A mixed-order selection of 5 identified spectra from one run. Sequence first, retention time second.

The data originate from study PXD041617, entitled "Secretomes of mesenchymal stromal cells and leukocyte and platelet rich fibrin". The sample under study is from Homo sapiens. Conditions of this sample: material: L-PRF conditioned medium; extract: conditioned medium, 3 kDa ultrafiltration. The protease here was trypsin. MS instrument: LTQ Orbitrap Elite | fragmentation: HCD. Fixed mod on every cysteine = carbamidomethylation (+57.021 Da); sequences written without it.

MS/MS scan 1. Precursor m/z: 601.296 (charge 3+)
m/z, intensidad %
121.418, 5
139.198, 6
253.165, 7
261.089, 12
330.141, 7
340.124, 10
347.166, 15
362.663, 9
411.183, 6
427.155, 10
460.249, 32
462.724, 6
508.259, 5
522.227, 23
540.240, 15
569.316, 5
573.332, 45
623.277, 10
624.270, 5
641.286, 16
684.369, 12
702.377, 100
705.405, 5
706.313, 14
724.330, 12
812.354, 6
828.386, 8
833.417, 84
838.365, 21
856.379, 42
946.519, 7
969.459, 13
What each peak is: 261.089 (int. ME) | 330.141 (y3-NH3) | 340.124 (b3) | 347.166 (y3) | 362.663 (b7-H2O^2) | 427.155 (b4) | 460.249 (y4) | 522.227 (b5-H2O) | 540.240 (b5) | 573.332 (y5) | 623.277 (b6-H2O) | 641.286 (b6) | 684.369 (y6-H2O) | 702.377 (y6) | 724.330 (b7-H2O) | 828.386 (a8) | 833.417 (y7) | 838.365 (b8-H2O) | 856.379 (b8) | 969.459 (b9)
Interpretation: DSHSLTTNIMEILRGD
Certainty: 99%
RT: 133.8 min

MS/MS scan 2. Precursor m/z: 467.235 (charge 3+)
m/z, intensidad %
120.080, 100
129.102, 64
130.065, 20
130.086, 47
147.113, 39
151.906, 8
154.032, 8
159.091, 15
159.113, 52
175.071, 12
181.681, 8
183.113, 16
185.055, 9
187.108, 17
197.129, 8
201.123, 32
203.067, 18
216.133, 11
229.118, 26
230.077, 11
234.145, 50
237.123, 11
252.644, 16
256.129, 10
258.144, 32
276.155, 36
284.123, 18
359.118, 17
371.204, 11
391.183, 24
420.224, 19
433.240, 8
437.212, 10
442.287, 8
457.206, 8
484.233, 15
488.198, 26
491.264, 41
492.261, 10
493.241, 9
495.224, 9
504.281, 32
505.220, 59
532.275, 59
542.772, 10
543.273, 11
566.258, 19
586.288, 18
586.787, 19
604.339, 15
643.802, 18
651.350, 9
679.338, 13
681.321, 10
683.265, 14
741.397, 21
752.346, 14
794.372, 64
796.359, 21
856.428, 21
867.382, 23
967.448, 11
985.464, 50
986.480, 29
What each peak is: 129.102 (y1-H2O) | 130.086 (y1-NH3) | 147.113 (y1) | 159.091 (immonium W) | 201.123 (a2) | 216.133 (y2-H2O) | 229.118 (b2) | 234.145 (y2) | 371.204 (y6^2) | 420.224 (y3) | 437.212 (int. DHLA) | 484.233 (y8-H2O^2) | 491.264 (y4) | 493.241 (y8^2) | 542.772 (y9^2) | 543.273 (y9^2 iso1) | 586.288 (y10^2) | 586.787 (y10^2 iso1) | 604.339 (y5) | 643.802 (y11^2) | 741.397 (y6) | 796.359 (b7) | 856.428 (y7) | 967.448 (y8-H2O) | 985.464 (y8)
Interpretation: IDSVEDHLAWSK
Certainty: 99%
RT: 53.8 min

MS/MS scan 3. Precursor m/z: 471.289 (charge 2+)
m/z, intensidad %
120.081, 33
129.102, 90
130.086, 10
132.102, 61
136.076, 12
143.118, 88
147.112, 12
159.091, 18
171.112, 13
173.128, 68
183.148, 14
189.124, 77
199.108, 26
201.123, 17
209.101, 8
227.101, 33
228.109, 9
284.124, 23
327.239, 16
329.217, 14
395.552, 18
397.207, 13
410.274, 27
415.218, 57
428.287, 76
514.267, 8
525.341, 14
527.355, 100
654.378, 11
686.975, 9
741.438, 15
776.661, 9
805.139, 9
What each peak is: 132.102 (y1) | 171.112 (y2-H2O) | 173.128 (a2) | 189.124 (y2) | 199.108 (int. PE-CO) | 201.123 (b2) | 227.101 (int. PE) | 284.124 (int. PEG) | 327.239 (int. KVV) | 329.217 (b3) | 397.207 (y4-H2O) | 410.274 (b4-H2O) | 415.218 (y4) | 428.287 (b4) | 527.355 (b5)
Interpretation: SLKVVPEGI
Certainty: 99%
RT: 63.1 min

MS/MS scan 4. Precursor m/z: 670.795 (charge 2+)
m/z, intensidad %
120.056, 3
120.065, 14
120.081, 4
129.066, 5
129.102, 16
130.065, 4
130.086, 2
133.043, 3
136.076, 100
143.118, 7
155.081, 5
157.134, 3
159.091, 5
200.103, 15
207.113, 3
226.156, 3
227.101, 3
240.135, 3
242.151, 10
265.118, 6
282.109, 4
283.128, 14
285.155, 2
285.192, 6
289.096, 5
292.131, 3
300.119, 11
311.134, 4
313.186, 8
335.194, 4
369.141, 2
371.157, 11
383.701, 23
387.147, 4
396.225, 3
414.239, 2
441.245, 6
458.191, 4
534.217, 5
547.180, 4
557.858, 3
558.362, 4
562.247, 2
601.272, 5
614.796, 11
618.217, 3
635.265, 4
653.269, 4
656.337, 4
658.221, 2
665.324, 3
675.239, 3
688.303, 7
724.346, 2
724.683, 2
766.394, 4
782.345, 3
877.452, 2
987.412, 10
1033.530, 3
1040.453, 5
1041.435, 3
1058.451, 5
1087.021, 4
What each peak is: 120.065 (y1) | 129.066 (b2) | 133.043 (immonium C(cam)) | 136.076 (immonium Y) | 200.103 (b3) | 242.151 (int. LQ) | 265.118 (y2-H2O) | 282.109 (int. PSD-H2O) | 283.128 (y2) | 285.192 (a4) | 289.096 (int. QC) | 300.119 (int. PSD) | 313.186 (b4) | 371.157 (int. PSDA) | 387.147 (int. SPSD) | 441.245 (b5) | 534.217 (int. PSDAY) | 601.272 (b6) | 635.265 (y6-H2O) | 653.269 (y6) | 688.303 (b7) | 987.412 (b10) | 1040.453 (b11-H2O) | 1041.435 (b11-NH3) | 1058.451 (b11)
Interpretation: AGALQCSPSDAYT
Certainty: 99%
RT: 50.6 min

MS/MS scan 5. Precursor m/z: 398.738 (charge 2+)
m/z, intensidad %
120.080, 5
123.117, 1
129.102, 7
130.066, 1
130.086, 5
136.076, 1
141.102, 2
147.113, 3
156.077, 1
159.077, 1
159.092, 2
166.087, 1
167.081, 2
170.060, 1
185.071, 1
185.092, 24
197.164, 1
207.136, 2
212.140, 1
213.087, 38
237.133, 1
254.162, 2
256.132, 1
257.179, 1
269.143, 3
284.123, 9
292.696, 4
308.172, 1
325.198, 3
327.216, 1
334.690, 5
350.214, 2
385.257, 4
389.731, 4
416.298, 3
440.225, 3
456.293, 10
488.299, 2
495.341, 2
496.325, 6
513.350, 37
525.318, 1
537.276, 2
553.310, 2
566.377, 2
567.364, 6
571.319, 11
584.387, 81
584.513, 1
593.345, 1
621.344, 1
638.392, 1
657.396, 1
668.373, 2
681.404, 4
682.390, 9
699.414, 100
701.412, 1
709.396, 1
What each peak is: 129.102 (y1-H2O) | 130.086 (y1-NH3) | 147.113 (y1) | 185.092 (a2) | 213.087 (b2) | 254.162 (int. PR) | 256.132 (a3) | 257.179 (y4^2) | 269.143 (b5^2) | 284.123 (b3) | 292.696 (y5^2) | 325.198 (int. APR) | 350.214 (y6^2) | 389.731 (p-H2O^2) | 416.298 (y3) | 440.225 (int. DAPR) | 495.341 (y4-H2O) | 496.325 (y4-NH3) | 513.350 (y4) | 537.276 (b5) | 567.364 (y5-NH3) | 584.387 (y5) | 681.404 (y6-H2O) | 682.390 (y6-NH3) | 699.414 (y6)
Interpretation: PDAPRIK
Certainty: 99%
RT: 46.0 min